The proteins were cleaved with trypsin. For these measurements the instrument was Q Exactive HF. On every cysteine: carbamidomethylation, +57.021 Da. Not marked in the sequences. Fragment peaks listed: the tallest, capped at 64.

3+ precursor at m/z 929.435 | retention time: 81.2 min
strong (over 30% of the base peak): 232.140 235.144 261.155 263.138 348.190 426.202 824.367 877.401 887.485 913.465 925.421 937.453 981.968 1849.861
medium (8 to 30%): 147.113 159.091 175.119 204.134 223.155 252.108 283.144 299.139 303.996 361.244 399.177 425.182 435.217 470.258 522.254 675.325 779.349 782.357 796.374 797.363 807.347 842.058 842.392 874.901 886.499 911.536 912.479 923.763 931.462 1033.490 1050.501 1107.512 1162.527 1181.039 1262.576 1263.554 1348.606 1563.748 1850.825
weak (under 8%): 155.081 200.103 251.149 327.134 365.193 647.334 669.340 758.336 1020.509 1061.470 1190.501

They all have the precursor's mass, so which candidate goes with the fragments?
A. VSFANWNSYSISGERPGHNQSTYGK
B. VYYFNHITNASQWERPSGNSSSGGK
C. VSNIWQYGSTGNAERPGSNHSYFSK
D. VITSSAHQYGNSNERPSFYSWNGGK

Choice B (VYYFNHITNASQWERPSGNSSSGGK).

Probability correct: 0.99
Labelled peaks: 147.113 (y1+), 159.091 (imm W), 204.134 (y2+), 223.155 (HI-CO internal), 235.144 (a2+), 251.149 (HI internal), 252.108 (NH internal), 261.155 (y3+), 263.138 (b2+), 299.139 (YY-CO internal), 327.134 (YY internal), 348.190 (y4+), 365.193 (NHI internal), 399.177 (FNH internal), 425.182 (YFN internal), 426.202 (b3+), 435.217 (y5+), 522.254 (y6+), 782.357 (y15++), 796.374 (a6+), 807.347 (b6-NH3+), 824.367 (b6+), 842.058 (y23+++), 842.392 (y23+++ M+1), 874.901 (y17++), 877.401 (y10+), 923.763 (precursor-NH3+++), 925.421 (y18++), 937.453 (b7+), 981.968 (y19++), 1020.509 (b8-H2O+), 1033.490 (y11+), 1050.501 (y20++), 1107.512 (y21++), 1162.527 (y12+), 1181.039 (y22++), 1262.576 (y23++), 1263.554 (b22++), 1348.606 (y13+), 1849.861 (y18+)